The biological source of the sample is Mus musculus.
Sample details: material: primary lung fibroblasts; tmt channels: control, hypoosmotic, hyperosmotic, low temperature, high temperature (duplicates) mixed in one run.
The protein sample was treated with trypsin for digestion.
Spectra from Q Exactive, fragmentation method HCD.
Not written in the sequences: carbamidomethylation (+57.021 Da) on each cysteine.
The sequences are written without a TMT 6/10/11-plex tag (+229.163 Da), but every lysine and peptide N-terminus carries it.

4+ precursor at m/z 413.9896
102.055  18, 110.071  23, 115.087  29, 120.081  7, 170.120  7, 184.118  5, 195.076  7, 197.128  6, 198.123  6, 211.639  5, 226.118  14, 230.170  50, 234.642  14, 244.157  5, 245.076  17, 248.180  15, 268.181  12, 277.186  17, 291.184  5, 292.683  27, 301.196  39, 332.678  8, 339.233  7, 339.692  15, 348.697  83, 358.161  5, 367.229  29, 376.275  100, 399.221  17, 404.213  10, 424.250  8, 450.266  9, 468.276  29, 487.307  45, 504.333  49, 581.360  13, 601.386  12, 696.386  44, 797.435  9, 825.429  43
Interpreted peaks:
376.275  y_1
504.333  y_2
601.386  y_3
301.196  y_3^2+
367.229  b_1
184.118  b_1^2+
468.276  b_2
234.642  b_2^2+
581.360  b_3
291.184  b_3^2+
696.386  b_4
348.697  b_4^2+
825.429  b_5
487.307  y_2-NH3
244.157  y_2-NH3^2+
292.683  y_3-NH3^2+
450.266  b_2-H2O
339.692  b_4-H2O^2+
404.213  b_5-H2O^2+
339.233  a_1
797.435  a_5
198.123  int(PQ-CO)
226.118  int(PQ)
245.076  int(DE)
358.161  int(LDE)
102.055  E immonium
110.071  H immonium
230.170  cleaved tag
Peptide matches:
  HTLDELNPQK (confidence 99%)
Mods: only the fixed ones | Calculated monoisotopic mass: 1651.9299 Da | Error: -0.4 ppm | Cleavages seen: 8 of 9 | From protein: 5'-AMP-activated protein kinase catalytic subunit alpha-1 (Prkaa1, Q5EG47) | Observed mass: 1651.929 Da | Residues the ladder does not order: L6-N7